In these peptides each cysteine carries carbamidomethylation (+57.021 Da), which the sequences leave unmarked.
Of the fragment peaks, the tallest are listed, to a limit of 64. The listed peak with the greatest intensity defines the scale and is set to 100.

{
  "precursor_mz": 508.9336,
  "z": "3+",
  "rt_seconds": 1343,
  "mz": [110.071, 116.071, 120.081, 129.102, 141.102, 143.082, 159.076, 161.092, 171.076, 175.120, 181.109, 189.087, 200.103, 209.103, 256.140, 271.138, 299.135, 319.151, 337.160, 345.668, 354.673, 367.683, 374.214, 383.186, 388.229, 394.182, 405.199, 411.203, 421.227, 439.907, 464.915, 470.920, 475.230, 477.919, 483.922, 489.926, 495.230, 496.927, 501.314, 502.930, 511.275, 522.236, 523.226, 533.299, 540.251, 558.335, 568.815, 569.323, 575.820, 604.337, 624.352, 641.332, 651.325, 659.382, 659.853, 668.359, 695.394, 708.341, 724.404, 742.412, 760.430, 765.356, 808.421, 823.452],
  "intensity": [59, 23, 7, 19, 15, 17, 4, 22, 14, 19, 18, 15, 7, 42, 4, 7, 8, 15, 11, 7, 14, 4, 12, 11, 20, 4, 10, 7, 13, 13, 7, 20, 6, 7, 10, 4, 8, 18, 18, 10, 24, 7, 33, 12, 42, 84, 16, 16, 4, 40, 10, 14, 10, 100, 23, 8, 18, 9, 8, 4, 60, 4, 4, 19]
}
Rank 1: HAQGEK(+114.04)TTGINVR - 0.99
Modifications: a diglycine remnant of ubiquitin on K6
Monoisotopic mass: 1523.7805 Da
Share of listed intensity explained: 48%
Backbone bonds with an ion: 10 of 12
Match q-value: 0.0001
Precursor neutral mass: 1523.779 Da
Order not fixed by the main ion series: H1-A2, N11-V12
Labelled peaks: 110.071 = imm H; 159.076 = TG internal; 175.120 = y1; 181.109 = a2; 200.103 = AQ internal; 209.103 = b2; 319.151 = b3-H2O; 337.160 = b3; 383.186 = b6 2+; 388.229 = y3; 394.182 = b4; 475.230 = b8-H2O 2+; 495.230 = a5; 501.314 = y4; 502.930 = precursor-H2O 3+; 523.226 = b5; 558.335 = y5; 659.382 = y6; 760.430 = y7; 765.356 = b6

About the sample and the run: Origin (species): Mus musculus. The sample: material: macrophages; treatment: lipopolysaccharide; extract: K-ε-GG ubiquitin remnant peptide enrichment. Protein cleavage by trypsin. Fragmentation by HCD; spectra measured on Q Exactive.